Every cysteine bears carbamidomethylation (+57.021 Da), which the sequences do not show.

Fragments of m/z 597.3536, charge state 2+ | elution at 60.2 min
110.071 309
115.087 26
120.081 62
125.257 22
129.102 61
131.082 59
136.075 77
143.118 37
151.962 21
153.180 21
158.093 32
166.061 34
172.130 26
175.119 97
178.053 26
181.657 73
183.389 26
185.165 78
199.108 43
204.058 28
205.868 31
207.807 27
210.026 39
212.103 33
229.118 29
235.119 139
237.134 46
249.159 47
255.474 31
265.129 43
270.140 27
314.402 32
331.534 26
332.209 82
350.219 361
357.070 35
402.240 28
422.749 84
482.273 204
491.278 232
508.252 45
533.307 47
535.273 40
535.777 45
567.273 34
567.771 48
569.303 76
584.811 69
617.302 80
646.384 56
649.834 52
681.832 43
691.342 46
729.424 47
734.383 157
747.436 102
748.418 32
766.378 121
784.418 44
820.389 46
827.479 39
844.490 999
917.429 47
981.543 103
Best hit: IVHPTLGISTR
Conf.: high
Modifications: none | Chemical formula: C53H92N16O15 | Theoretical neutral mass: 1192.6928 Da | Source protein: Probable serine protease HtrA1 (htrA1, O06291) | Protein positions: 437-447 | Organism: Mycobacterium tuberculosis
Fragment matches: imm. H (110.071); y1-17 (158.093); y1 (175.119); a2 (185.165); int(PT) (199.108); int(HP) (235.119); int(VH) (237.134); b3-18 (332.209); b3 (350.219); y8^2 (422.749); y9-18^2 (482.273); y9^2 (491.278); y5 (533.307); y6 (646.384); y7-18 (729.424); y7 (747.436); y8 (844.490); y9 (981.543)

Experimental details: Sample: Mycobacterium tuberculosis H37Rv. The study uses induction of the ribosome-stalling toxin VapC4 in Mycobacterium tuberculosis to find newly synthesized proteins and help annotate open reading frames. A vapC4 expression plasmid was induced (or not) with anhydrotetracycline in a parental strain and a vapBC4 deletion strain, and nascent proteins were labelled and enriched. Proteolysis: trypsin. The instrument in this experiment was Orbitrap Eclipse.